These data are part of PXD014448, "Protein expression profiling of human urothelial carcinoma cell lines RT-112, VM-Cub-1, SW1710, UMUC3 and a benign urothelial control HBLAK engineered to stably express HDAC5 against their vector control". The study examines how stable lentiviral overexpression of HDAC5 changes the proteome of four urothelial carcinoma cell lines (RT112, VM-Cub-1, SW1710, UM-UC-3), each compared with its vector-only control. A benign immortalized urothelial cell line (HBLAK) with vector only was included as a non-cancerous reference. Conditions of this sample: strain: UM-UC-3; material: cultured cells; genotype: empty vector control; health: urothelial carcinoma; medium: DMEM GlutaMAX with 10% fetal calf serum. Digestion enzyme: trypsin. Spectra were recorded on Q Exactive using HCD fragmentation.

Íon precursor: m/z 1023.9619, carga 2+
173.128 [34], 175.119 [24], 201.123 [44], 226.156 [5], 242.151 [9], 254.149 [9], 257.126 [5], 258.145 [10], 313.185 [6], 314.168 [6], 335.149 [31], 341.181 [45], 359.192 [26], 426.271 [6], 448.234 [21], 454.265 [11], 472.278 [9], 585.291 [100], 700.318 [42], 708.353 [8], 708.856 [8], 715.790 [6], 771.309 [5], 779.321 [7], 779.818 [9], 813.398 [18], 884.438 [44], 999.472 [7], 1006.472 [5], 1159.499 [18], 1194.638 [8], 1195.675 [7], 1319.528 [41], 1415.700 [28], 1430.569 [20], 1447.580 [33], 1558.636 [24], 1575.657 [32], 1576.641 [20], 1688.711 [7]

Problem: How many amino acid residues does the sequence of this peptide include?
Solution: Peptide length = 17 residues.

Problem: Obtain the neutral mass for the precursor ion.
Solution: The calculation (m/z − 1.00728) × 2 returns 2045.909 Da.

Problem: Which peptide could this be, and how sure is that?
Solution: SLGTIQQC[Carbamidomethyl]C[Carbamidomethyl]DAIDHLC[Carbamidomethyl]R [secure, 99%]

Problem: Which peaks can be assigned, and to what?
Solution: {"173.128": "a2", "175.119": "y1", "201.123": "b2", "242.151": "internal IQ", "257.126": "internal QQ", "258.145": "b3", "335.149": "y2", "341.181": "b4-H2O", "359.192": "b4", "448.234": "y3", "454.265": "b5-H2O", "472.278": "b5", "585.291": "y4", "700.318": "y5", "715.790": "y11-NH3++", "779.321": "y12-H2O++", "779.818": "y12-NH3++", "813.398": "y6", "884.438": "y7", "999.472": "y8", "1159.499": "y9", "1319.528": "y10", "1430.569": "y11-NH3", "1447.580": "y11", "1575.657": "y12", "1688.711": "y13"}

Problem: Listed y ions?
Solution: y1, y2, y3, y4, y5, y6, y7, y8, y9, y10, y11, y12 and y13.

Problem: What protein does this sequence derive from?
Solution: DNA-dependent protein kinase catalytic subunit (PRKDC, P78527), residues 1120 to 1136.

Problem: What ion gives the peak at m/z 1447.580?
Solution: The ion y11 accounts for m/z 1447.580: the last 11 residues (QCCDAIDHLCR), charge 1+.